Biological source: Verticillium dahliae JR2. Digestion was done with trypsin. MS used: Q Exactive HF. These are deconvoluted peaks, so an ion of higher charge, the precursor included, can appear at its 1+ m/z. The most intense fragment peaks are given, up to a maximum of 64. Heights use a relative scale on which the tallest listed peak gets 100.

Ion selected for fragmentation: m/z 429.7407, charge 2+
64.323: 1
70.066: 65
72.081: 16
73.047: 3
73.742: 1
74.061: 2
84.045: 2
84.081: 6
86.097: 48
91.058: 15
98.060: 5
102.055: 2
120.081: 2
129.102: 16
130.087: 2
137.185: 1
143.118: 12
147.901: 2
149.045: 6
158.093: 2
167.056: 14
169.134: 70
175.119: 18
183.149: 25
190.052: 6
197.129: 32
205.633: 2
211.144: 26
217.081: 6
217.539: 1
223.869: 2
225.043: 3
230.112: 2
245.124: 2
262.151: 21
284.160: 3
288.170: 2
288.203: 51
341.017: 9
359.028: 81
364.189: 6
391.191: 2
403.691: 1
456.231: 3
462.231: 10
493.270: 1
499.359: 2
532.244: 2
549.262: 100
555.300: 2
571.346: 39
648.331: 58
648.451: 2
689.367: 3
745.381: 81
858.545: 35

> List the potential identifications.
{"LPVSAESR": "90%"}

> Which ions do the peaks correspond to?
{"175.119": "y1", "262.151": "y2", "391.191": "y3", "462.231": "y4", "549.262": "y5", "648.331": "y6", "745.381": "y7", "211.144": "b2", "158.093": "y1-NH3", "245.124": "y2-NH3", "364.189": "y7-H2O^2+", "183.149": "a2", "169.134": "int PV-CO", "197.129": "int PV", "217.081": "int ES", "284.160": "int PVS", "70.066": "imm(P)", "72.081": "imm(V)", "84.045": "imm(E-H2O)", "86.097": "imm(L/I)", "102.055": "imm(E)"}

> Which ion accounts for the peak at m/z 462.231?
You are looking at y4 at m/z 462.231, which corresponds to the last 4 residues (AESR), charge 1+.

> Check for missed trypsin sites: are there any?
No, none.